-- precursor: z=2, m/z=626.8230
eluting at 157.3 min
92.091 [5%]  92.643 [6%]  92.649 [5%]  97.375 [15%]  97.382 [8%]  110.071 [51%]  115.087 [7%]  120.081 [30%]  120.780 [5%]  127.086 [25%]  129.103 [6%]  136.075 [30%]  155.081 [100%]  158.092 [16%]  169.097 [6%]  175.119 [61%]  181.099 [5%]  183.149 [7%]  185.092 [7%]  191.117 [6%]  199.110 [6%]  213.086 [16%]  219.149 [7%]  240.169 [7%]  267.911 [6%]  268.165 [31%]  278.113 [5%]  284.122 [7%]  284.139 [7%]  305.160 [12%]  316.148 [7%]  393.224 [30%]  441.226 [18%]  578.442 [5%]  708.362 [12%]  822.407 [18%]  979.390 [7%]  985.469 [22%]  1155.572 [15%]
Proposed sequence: PGLYNSLDAFR (confidence 99%)
Matched intensity: 66%; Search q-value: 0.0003; Protein match: AAA+ ATPase domain-containing protein (CHLRE_16g685450v5, A0A2K3CUR8); Residues: 3543-3553; Species: Chlamydomonas reinhardtii; Neutral mass: 1251.631 Da; Peptide ends: one end was not made by the enzyme; Residues the ladder does not order: S6-D8, A9-F10
Fragment assignments: 175.12 [y1]; 393.22 [y3]; 708.36 [y6]; 822.41 [y7]; 985.47 [y8]; 1155.57 [y10]; 155.08 [b2]; 268.17 [b3]; 158.09 [y1-17]; 305.16 [y2-17]; 127.09 [a2]; 240.17 [a3]; 278.11 [internal-YN]; 316.15 [internal-SLD]; 120.08 [immonium F]; 136.08 [immonium Y]

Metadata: Material from Chlamydomonas reinhardtii was analysed. The digestion used trypsin. Instrument and fragmentation method: Q Exactive HF, HCD.